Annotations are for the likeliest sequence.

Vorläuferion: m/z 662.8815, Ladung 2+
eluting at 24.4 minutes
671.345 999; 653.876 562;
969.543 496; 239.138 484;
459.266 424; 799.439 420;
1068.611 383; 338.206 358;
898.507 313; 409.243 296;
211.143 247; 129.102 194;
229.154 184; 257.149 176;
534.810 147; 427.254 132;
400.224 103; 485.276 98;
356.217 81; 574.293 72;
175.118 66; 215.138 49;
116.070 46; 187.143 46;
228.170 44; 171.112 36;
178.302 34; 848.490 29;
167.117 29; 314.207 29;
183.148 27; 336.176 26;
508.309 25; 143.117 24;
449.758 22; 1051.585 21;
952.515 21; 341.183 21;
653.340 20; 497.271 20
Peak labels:
- y1 +R, 175.118
- y4 +GVQ, 459.266
- y5 +D, 574.293
- y6 +P, 671.345
- y6^2, 336.176
- y7 +K, 799.439
- y7^2, 400.224
- y8 +V, 898.507
- y8^2, 449.758
- y9 +A, 969.543
- y9^2, 485.276
- y10 +V, 1068.611
- y10^2, 534.810
- b2 +[+42.0106]-TL, 257.149
- b3 +V, 356.217
- b4 +A, 427.254
- y6-H2O, 653.340
- y9-NH3, 952.515
- y10-NH3, 1051.585
- b2-H2O, 239.138
- b3-H2O, 338.206
- b4-H2O, 409.243
- b5-H2O, 508.309
- b8-H2O, 848.490
- a1, 116.070
- a2, 229.154
- parent-H2O^2, 653.876
- internal VA-CO, 143.117
- internal VA, 171.112
- internal VK, 228.170
- internal KPD, 341.183
Top candidate: [+42.0106]-TLVAVKPDGVQR
Confidence in the match: 0.55
Other contenders: something unlisted, probability 0.45
Observed mass: 1323.748 Da

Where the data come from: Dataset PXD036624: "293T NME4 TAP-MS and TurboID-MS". Organism: Homo sapiens. Sample conditions: strain: HEK293T; material: cells; treatment: bait: NME4. Proteins were proteolysed with trypsin. Instrument: Q Exactive HF (fragmentation by HCD).